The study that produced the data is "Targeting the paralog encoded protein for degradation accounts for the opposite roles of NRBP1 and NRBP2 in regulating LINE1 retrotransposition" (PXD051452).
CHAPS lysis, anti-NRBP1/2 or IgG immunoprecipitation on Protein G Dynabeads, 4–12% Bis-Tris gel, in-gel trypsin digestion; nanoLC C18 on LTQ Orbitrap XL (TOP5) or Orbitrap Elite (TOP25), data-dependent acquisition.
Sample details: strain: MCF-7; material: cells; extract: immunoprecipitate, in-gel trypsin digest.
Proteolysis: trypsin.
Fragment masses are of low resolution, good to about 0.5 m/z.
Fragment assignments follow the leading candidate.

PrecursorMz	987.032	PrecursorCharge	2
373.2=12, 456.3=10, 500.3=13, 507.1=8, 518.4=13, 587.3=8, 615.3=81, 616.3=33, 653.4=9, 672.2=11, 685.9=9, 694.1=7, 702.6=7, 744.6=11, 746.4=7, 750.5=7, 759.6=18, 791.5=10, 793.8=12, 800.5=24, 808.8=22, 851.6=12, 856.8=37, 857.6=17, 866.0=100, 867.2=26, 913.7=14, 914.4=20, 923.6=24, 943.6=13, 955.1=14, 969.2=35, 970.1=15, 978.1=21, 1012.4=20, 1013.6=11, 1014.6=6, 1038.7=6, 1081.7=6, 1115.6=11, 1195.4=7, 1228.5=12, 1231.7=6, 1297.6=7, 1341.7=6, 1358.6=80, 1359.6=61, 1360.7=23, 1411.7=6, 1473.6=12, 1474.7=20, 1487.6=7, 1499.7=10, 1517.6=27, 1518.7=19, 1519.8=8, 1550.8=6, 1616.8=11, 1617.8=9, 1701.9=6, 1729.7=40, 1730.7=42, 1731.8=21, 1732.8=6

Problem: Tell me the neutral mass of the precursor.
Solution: 1972.049 Da = 2 × (m/z − 1.00728).

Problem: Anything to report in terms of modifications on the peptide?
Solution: The answer is no.

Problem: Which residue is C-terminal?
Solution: Residue: lysine (K).

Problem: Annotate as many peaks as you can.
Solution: y4 at 456.3; y13 at 1358.6; y14 at 1473.6; y16++ at 866.0; b4 at 500.3; b5 at 615.3; b6 at 672.2; b7 at 800.5; b9 at 1012.4; b11 at 1228.5; b14 at 1517.6; b15 at 1616.8; b15++ at 808.8; b16 at 1729.7; y13-NH3 at 1341.7; b12-H2O at 1297.6; b14-H2O at 1499.7; a16 at 1701.9; y11++ or a5 at 587.3; parent-H2O++ at 978.1; b5 isotope at 616.3; b9 isotope at 1013.6; y13 isotope at 1359.6; b14 isotope at 1518.7; b15 isotope at 1617.8

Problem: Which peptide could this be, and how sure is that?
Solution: IETRDGKLVSESSDVLPK
Assignment confidence: very high, 99%
Close rivals: none

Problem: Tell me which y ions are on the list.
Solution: y4, y13, y14 and y16.

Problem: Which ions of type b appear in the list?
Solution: b4, b5, b6, b7, b9, b11, b14, b15 and b16.